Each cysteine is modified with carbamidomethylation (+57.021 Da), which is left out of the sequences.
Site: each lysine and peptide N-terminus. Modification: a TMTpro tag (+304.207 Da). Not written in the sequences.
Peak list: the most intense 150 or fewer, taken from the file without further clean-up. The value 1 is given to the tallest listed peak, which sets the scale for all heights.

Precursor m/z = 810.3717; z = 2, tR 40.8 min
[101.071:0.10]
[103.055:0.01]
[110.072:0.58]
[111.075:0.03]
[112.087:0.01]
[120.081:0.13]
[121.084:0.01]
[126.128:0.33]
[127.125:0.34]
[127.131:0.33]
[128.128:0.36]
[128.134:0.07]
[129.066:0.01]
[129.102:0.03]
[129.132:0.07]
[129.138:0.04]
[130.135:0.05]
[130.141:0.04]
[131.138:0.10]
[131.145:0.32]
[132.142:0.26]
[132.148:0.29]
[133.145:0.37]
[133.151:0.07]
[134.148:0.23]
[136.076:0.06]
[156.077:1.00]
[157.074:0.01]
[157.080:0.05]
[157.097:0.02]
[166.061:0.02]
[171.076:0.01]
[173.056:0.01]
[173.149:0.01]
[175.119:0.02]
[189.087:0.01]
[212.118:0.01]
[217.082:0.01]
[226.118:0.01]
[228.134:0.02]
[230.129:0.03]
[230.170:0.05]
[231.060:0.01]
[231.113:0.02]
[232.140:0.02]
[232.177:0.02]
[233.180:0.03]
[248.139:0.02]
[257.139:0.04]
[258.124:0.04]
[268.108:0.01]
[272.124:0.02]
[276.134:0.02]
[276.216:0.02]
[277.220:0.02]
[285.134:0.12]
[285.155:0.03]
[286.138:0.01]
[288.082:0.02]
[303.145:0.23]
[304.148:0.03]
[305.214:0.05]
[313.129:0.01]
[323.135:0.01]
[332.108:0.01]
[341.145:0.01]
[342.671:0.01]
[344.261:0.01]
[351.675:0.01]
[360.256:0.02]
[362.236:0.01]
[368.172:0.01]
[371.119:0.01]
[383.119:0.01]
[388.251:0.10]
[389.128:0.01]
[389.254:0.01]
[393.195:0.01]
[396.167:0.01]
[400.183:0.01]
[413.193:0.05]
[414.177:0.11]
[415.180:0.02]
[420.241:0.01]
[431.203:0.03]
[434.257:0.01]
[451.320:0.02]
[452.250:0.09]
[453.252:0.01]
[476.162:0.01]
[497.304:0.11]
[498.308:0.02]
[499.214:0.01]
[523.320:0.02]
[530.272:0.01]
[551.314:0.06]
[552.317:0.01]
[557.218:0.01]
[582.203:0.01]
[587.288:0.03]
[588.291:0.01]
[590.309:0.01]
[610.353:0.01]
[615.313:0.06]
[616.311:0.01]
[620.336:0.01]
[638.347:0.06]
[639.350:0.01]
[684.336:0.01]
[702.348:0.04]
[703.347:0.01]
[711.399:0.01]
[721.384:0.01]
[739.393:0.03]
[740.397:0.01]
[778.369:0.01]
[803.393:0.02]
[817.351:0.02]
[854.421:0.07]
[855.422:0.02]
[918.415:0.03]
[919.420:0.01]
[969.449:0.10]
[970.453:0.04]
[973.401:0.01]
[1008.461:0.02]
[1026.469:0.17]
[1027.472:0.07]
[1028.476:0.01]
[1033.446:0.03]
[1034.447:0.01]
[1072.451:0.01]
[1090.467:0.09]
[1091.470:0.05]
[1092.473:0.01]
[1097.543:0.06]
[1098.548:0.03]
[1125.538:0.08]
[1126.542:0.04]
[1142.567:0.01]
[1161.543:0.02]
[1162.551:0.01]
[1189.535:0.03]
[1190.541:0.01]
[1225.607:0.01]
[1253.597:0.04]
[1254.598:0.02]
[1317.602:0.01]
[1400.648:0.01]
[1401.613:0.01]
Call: M(ox)YSTDDGVQFH
Chance of being right: 99%
PTMs: oxidation on M1 | Elemental formula: C64[13C]7H103N15[15N]2O24S | Precursor error: +1.9 ppm | Share of listed intensity explained: 88% | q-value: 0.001 | From protein: 116 kDa U5 small nuclear ribonucleoprotein component (EFTUD2, Q15029)
Matched peaks:
156.08  y1
110.07  H immonium
133.15  reporter ion
128.13  reporter ion
127.13  reporter ion
126.13  reporter ion
127.13  reporter ion
131.15  reporter ion
132.15  reporter ion
132.14  reporter ion
134.15  reporter ion
303.15  y2
1026.47  b7-CH4SO
120.08  F immonium
285.13  y2-H2O
414.18  y3-NH3
131.14  reporter ion
101.07  Q immonium
969.45  b6-CH4SO
452.25  b1
1090.47  b7
1125.54  b8-CH4SO
128.13  reporter ion
133.15  reporter ion
854.42  b5-CH4SO
129.13  reporter ion
1027.47  b7-CH4SO M+1
136.08  Y immonium
615.31  b2
551.31  b2-CH4SO
638.35  b3-CH4SO
130.14  reporter ion
157.08  y1 M+1
305.21  tag ion
413.19  y3-H2O
1091.47  b7 M+1
129.14  reporter ion
130.14  reporter ion
1253.60  b9-CH4SO
702.35  b3
970.45  b6-CH4SO M+1
1126.54  b8-CH4SO M+1
1033.45  b6
587.29  y5
431.20  y3
1189.54  b8
304.15  y2 M+1
739.39  b4-CH4SO
918.42  b5
285.16  internal GVQ
129.10  internal GV-CO
111.08  H immonium M+1
415.18  y3-NH3 M+1
248.14  internal QF-CO
1254.60  b9-CH4SO M+1
288.08  internal DDG
228.13  internal VQ
855.42  b5-CH4SO M+1
1161.54  a8
157.10  internal GV
276.13  internal QF
272.12  internal DGV
817.35  y7
803.39  b4
286.14  y2-H2O M+1
552.32  b2-CH4SO M+1
217.08  internal TD
1190.54  b8 M+1
703.35  b3 M+1
171.08  internal ST-H2O
639.35  b3-CH4SO M+1
919.42  b5 M+1
332.11  internal TDD
231.06  internal DD
453.25  b1 M+1
1092.47  b7 M+2
1028.48  b7-CH4SO M+2
389.13  internal TDDG
588.29  y5 M+1
189.09  internal ST
1034.45  b6 M+1
1317.60  b9
1162.55  a8 M+1
616.31  b2 M+1
684.34  b3-H2O
1072.45  b7-H2O
121.08  F immonium M+1
530.27  y4
400.18  internal DGVQ
778.37  precursor-CH4SO++
740.40  b4-CH4SO M+1
173.06  internal DG

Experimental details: Species sampled: Homo sapiens. The peptides result from digestion with trypsin. Which instrument and fragmentation? Q Exactive and HCD.